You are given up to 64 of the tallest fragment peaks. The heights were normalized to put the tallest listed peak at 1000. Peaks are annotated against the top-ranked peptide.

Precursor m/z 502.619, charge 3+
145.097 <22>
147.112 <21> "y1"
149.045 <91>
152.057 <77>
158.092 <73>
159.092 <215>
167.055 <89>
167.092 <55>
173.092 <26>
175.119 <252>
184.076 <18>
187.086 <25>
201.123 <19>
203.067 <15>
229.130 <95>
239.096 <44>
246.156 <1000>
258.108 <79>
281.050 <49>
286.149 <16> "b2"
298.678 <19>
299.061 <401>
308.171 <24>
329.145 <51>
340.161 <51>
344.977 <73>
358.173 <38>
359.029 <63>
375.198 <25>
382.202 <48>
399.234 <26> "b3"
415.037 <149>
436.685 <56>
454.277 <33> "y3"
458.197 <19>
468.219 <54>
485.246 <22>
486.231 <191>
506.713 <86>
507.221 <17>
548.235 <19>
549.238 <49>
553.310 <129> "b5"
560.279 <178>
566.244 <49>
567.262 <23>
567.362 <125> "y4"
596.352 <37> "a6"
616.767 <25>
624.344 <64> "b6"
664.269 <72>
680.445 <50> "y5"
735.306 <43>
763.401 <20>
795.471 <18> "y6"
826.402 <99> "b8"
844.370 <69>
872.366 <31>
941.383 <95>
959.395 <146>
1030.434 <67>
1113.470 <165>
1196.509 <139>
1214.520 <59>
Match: ERLPGASDIIH(cam)IK, 0.40; else anything else, 0.60
Observed mass: 1504.835 Da

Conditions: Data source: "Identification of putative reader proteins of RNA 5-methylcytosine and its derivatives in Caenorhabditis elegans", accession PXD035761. This one is from Caenorhabditis elegans. Experimental condition: material: whole worm lysate, RNA bait pulldown; time: gravid adult; medium: NGM plates with E. coli HB101. The digest was prepared with trypsin. MS used: Q Exactive. Note that fragments of known charge are reported as if singly charged.